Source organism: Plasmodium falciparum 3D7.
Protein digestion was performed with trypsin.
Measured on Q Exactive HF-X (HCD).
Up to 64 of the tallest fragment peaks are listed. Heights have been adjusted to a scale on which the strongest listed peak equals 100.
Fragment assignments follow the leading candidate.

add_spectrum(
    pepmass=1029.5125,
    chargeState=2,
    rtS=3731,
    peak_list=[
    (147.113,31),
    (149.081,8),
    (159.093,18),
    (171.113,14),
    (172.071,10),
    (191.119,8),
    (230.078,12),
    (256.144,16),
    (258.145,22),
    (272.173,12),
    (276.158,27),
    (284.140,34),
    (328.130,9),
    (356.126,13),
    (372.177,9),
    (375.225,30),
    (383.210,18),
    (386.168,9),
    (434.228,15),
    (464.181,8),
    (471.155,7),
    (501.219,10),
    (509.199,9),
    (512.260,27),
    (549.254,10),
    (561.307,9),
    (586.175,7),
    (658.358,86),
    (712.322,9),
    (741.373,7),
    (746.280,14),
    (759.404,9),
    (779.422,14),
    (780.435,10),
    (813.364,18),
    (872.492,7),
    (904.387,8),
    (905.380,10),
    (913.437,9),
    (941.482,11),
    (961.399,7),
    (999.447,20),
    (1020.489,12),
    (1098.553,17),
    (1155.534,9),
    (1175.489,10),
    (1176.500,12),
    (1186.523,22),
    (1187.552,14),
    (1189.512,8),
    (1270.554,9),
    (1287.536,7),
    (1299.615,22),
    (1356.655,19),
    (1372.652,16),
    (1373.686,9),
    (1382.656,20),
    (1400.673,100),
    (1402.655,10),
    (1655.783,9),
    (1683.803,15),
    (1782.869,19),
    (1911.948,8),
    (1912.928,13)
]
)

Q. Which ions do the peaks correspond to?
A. 147.11: y1 +K; 276.16: y2 +E; 375.23: y3 +V; 561.31: y4 +W; 658.36: y5 +P; 759.40: y6 +T; 872.49: y7 +L; 372.18: b3 +[Acetyl]-TEV; 501.22: b4 +E; 913.44: b7 +QQR; 1186.52: b10 +GSE; 1299.62: b11 +L; 1400.67: b12 +T; 1683.80: b14 +PW; 1782.87: b15 +V; 258.15: y2-H2O; 1382.66: b12-H2O; 256.14: internal-PW-CO; 284.14: internal-PW; 383.21: internal-PWV; 386.17: internal-EQQ; 159.09: imm(W)

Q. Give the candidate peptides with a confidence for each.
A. {"[Acetyl]-TEVEQQRGSELTPWVEK": "secure"}